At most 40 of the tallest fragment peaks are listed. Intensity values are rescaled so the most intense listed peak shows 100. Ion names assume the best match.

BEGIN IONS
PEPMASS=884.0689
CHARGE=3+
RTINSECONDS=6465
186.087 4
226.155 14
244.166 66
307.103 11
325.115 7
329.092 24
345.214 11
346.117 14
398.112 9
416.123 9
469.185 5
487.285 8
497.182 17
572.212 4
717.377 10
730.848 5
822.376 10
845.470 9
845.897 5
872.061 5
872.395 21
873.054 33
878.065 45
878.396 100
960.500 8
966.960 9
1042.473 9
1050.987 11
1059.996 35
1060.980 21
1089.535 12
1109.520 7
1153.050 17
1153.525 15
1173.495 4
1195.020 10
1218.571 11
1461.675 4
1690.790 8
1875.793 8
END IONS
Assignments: y2 (244.166); y5 (487.285); y7 (717.377); y8 (845.470); y9 (960.500); y10 (1089.535); y11 (1218.571); y13 2+ (730.848); y15 (1690.790); y15 2+ (845.897); y17 2+ (966.960); y19 2+ (1059.996); y20 2+ (1109.520); y21 2+ (1153.050); y22 3+ (822.376); b2 (186.087); b3 (346.117); y2-H2O (226.155); y19-H2O 2+ (1050.987); b3-NH3 (329.092); b4-NH3 (416.123); b6-NH3 (572.212); b11-NH3 (1173.495); b22-H2O 2+ (1195.020); p-H2O 3+ (878.065); p-NH3 3+ (878.396)
Best candidate: QGC[Carbamidomethyl]SVGENKTENQEEDKTEATAPK (confident)
Modified residues: carbamidomethylation on C3 | Monoisotopic mass: 2649.1824 Da | Matched intensity: 72% | Backbone bonds with an ion: 14 of 23 | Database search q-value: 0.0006 | Protein's organism: Helicobacter pylori | Measured neutral mass: 2649.185 Da | Order taken from the database: Q1-G2, G6-E7, N8-K9, T10-E11, N12-Q13, T18-E19, A20-A22, P23-K24

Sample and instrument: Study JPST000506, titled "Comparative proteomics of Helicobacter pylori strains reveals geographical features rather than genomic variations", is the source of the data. Conditions of this sample: organism: Helicobacter pylori. The proteins had been digested by trypsin.